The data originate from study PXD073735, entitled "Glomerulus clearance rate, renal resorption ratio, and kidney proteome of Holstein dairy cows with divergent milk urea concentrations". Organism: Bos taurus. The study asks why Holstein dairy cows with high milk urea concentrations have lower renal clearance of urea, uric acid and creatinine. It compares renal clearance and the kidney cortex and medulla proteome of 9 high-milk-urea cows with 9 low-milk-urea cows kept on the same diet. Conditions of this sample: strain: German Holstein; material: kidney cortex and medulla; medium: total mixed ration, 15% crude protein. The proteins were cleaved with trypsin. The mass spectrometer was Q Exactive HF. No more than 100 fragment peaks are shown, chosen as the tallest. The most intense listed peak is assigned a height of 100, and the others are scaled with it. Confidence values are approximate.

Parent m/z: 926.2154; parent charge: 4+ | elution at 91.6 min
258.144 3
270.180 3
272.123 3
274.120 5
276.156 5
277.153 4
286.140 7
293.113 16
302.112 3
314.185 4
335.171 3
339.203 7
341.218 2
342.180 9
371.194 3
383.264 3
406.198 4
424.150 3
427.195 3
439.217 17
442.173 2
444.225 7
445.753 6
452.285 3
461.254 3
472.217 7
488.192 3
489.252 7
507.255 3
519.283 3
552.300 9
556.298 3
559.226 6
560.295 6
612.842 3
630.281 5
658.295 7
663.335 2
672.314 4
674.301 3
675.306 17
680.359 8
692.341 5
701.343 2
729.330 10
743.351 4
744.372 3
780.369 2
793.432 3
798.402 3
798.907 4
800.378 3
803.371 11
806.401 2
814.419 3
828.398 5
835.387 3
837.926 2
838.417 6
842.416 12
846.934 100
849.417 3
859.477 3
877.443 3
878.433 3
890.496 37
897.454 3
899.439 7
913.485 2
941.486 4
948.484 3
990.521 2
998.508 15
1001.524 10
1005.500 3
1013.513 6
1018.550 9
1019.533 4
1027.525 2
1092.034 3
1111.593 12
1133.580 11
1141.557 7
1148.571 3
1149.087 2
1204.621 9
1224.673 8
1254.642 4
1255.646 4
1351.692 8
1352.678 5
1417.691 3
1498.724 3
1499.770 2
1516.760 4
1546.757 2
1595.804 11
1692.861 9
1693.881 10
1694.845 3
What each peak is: 276.156 (y2 +EK) | 439.217 (y3 +Y) | 552.300 (y4 +I) | 680.359 (y5 +Q) | 793.432 (y6 +I) | 890.496 (y7 +P) | 445.753 (y7^2) | 1018.550 (y8 +Q) | 1133.580 (y9 +D) | 1204.621 (y10 +A) | 1351.692 (y11 +F) | 1595.804 (y13 +PF) | 798.402 (y13^2) | 1692.861 (y14 +P) | 846.934 (y14^2) | 1352.678 (y23^2) | 286.140 (b3 +AVD) | 472.217 (b4 +W) | 658.295 (b5 +W) | 729.330 (b6 +A) | 842.416 (b7 +L) | 899.439 (b8 +G) | 998.508 (b9 +V) | 1111.593 (b10 +L) | 1224.673 (b11 +I) | 1516.760 (b13 +YE) | 663.335 (y5-NH3) | 1001.524 (y8-NH3) | 837.926 (y14-H2O^2) | 838.417 (y14-NH3^2) | 258.144 (a3) | 444.225 (a4) | 701.343 (a6) | 814.419 (a7) | 270.180 (int LGV) | 274.120 (int MAA) | 277.153 (int IY) | 293.113 (int YE) | 302.112 (int DW) | 339.203 (int QPI) | 341.218 (int ALGV) | 342.180 (int PPF) | 383.264 (int LGVL) | 406.198 (int IYE) | 424.150 (int YEM) | 452.285 (int PIQI) | 488.192 (int DWW) | 519.283 (int LIYE) | 559.226 (int DWWA) | 798.907 (y13^2 13C)
Possible identities:
  AVDWWALGVLIYEMAAGYPPFFADQPIQIYEK (confident)
Modifications: none
Molecular formula: C180H253N37O46S
Calculated mass: 3700.8316 Da
Share of listed intensity explained: 70%
Order taken from the database: A1-D3, Y12-E13, M14-Y18, P20-F21, E31-K32